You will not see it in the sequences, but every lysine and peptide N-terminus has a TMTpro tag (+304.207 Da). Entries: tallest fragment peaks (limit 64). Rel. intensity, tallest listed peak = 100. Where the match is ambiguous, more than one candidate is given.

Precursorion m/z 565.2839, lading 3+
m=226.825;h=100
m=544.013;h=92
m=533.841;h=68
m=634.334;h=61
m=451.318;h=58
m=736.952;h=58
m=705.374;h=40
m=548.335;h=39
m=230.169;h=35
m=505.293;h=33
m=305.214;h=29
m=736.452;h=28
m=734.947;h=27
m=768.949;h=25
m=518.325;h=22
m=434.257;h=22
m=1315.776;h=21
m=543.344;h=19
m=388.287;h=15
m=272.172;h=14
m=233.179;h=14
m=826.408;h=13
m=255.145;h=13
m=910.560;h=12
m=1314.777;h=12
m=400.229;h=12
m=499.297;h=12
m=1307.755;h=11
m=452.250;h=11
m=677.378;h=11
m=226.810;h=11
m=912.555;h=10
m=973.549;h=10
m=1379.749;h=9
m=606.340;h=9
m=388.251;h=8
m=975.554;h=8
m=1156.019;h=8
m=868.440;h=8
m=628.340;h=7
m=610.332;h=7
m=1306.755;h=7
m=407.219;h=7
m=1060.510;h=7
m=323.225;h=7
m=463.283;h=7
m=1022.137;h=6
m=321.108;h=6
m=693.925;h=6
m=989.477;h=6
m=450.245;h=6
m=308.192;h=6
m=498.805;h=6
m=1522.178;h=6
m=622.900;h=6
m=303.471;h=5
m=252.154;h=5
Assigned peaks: y2 = 272.172, y3 = 400.229, y4 = 499.297, y5 = 628.340, y7 = 826.408, y8 = 989.477, y9 = 1060.510, b1 = 434.257, b2 = 505.293, b3 = 634.334, b4 = 705.374, b5 = 868.440, y2-NH3 = 255.145, y5-H2O = 610.332, a3 = 606.340, a4 = 677.378, tag ion = 305.214
Match: EAEAYTN(-nh3)EVQPR
ID confidence: 75%

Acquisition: The peptides result from digestion with trypsin. Instrument used: Orbitrap Fusion Lumos.